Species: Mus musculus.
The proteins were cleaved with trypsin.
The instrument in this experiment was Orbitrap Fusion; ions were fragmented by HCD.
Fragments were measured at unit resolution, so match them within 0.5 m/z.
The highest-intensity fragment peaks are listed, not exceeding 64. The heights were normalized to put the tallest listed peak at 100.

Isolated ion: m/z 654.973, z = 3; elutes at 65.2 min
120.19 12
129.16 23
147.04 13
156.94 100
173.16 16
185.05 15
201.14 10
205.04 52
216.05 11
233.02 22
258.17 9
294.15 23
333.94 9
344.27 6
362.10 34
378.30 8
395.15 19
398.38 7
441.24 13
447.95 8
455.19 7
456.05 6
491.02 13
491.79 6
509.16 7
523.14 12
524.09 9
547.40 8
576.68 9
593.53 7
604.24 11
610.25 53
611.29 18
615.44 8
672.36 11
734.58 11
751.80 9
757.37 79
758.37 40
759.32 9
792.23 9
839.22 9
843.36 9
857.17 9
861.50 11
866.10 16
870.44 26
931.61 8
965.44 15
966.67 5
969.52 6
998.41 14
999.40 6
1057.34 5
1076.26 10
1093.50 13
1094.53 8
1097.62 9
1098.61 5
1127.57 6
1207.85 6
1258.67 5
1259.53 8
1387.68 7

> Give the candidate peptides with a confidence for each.
TMSQKEMEQLFSQYGR (prob. 0.99)

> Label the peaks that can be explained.
120.19 [immonium F]; 156.94 [y1-H2O]; 205.04 [a2]; 233.02 [b2]; 395.15 [y3]; 447.95 [b4]; 523.14 [y4]; 547.40 [b9++]; 604.24 [b10++]; 610.25 [y5]; 611.29 [y5 isotope]; 757.37 [y6]; 866.10 [y14++]; 870.44 [y7]; 931.61 [y15++]; 965.44 [b8]; 998.41 [y8]; 999.40 [y8 isotope]; 1093.50 [b9]; 1094.53 [b9 isotope]; 1127.57 [y9]; 1258.67 [y10]; 1387.68 [y11]